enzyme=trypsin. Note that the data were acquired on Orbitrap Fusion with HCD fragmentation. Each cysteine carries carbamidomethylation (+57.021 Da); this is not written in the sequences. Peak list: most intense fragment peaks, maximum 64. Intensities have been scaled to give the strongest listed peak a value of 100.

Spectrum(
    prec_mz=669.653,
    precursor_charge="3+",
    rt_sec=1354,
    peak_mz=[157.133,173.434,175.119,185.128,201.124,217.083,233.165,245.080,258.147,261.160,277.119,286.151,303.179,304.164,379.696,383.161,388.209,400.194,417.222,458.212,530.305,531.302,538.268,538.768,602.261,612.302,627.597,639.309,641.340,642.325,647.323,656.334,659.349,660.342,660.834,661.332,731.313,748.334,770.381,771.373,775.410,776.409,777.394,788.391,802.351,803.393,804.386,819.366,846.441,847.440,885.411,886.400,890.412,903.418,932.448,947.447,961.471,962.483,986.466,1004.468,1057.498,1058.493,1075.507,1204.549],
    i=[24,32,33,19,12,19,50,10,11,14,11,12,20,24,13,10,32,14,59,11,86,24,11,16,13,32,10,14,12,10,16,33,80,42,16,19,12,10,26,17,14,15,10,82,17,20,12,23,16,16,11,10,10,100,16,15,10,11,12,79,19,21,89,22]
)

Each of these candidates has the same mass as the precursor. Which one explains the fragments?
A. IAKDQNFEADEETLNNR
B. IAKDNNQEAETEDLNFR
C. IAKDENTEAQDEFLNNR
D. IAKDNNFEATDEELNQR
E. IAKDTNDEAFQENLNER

Choice D (IAKDNNFEATDEELNQR).

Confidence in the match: 0.99
Labelled peaks: 157.13: a2, 175.12: y1, 185.13: b2, 217.08: int(TD), 277.12: int(FE), 286.15: y2-NH3, 303.18: y2, 400.19: y3-NH3, 417.22: y3, 458.21: b8-NH3++, 530.31: y4, 639.31: b6-NH3, 641.34: y5-H2O, 642.33: y5-NH3, 656.33: b6, 659.35: y5, 770.38: y6-H2O, 771.37: y6-NH3, 775.41: a7, 788.39: y6, 803.39: b7, 885.41: y7-H2O, 886.40: y7-NH3, 903.42: y7, 932.45: b8, 947.45: y16++, 986.47: b9-NH3, 1004.47: y8, 1057.50: y9-H2O, 1058.49: y9-NH3, 1075.51: y9, 1204.55: y10